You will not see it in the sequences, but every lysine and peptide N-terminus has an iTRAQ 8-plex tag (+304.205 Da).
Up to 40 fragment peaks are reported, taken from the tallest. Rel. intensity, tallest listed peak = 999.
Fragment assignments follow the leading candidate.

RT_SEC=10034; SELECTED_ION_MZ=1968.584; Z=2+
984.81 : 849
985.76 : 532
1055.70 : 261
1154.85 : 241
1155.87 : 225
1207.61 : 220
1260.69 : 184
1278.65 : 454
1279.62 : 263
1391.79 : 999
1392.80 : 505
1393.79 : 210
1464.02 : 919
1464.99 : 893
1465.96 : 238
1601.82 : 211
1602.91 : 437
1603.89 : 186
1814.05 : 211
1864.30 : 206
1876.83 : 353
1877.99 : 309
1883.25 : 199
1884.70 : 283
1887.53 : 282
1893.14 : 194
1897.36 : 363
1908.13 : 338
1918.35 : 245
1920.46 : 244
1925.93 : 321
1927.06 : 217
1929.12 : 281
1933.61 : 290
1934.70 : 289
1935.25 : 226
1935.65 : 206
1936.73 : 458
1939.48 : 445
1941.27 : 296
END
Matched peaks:
  984.81 y6
  1055.70 y7 +A
  1154.85 y8 +V
  1464.02 y11 +PPD
  1207.61 b8
  1278.65 b9 +A
  1391.79 b10 +L
  1601.82 b12 +PL
  1814.05 b14 +PD
  1260.69 b9-H2O
  985.76 y6 iso1
  1279.62 b9 iso1
  1392.80 b10 iso1
  1464.99 y11 iso1
Candidate: TEADTEQQALPLPDLAEQFAPPDVAPPLLIK - fairly confident
Modified residues: only the fixed ones
Molecular formula: C165[13C]14H287N41[15N]2O55
Intensity explained: 48%
Bond coverage: 9 of 30
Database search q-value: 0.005
Source protein: Phosphatidylinositol 3-kinase regulatory subunit alpha (Pik3r1, P26450)
Residues the ladder does not order: T1-Q8, P11-L12, P13-D14, L15-A20, P21-D23, P26-K31

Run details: The sample originates from Mus musculus. The study asks which proteins bind neuronal PI3K in response to astrocyte-secreted signals. Experimental condition: strain: Ht22; material: cells; extract: PI3K p85 immunoprecipitate; mixed channels: astrocyte conditioned media x3, cell-free media x3, blocking-peptide negative control. The enzyme used for digestion was trypsin. For these measurements the instrument was Orbitrap Fusion and fragmentation was done by CID. Fragment tolerance: 0.5 m/z.